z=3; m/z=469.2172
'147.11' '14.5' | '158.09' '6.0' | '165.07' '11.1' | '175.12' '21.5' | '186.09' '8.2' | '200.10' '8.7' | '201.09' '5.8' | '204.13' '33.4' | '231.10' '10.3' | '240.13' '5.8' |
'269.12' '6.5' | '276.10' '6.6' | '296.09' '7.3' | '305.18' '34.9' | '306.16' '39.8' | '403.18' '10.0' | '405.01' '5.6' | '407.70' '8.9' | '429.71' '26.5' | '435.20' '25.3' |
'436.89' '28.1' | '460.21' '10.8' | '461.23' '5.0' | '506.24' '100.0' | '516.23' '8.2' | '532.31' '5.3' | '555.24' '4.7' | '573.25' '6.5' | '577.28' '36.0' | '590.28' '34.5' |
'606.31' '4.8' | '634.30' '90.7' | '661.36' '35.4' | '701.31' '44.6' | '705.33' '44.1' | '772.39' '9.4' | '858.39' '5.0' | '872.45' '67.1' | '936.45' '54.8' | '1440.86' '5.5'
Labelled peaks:
ion	m/z
y1-17	158.09
y1	175.12
int(GQ)	186.09
int(QA)	200.10
int(AE)	201.09
b2-18	240.13
y2	306.16
y3	435.20
y4	506.24
b4	516.23
b5-18	555.24
b5	573.25
y5	577.28
y6	634.30
b6	701.31
y7	705.33
Top hit: KEEEGQAGAAEMR
Confidence: 0.99
Mass error: -0.4 ppm; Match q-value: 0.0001; Protein match: CDK5 regulatory subunit-associated protein 3 (Cdk5rap3, Q99LM2); Protein positions: 146-158; Precursor neutral mass: 1404.630 Da; Order not shown by the fragments: K1-E4

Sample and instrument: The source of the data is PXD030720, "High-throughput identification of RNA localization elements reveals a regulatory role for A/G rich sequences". Source organism: Mus musculus. Sample details: material: RNA pull-down eluate from differentiated neuronal cell lysate; extract: desthiobiotinylated RNA affinity purification. Enzyme used for proteolysis: trypsin. For these measurements the instrument was Q Exactive HF. Fragment peaks have been charge-reduced to 1+ wherever their charge could be determined.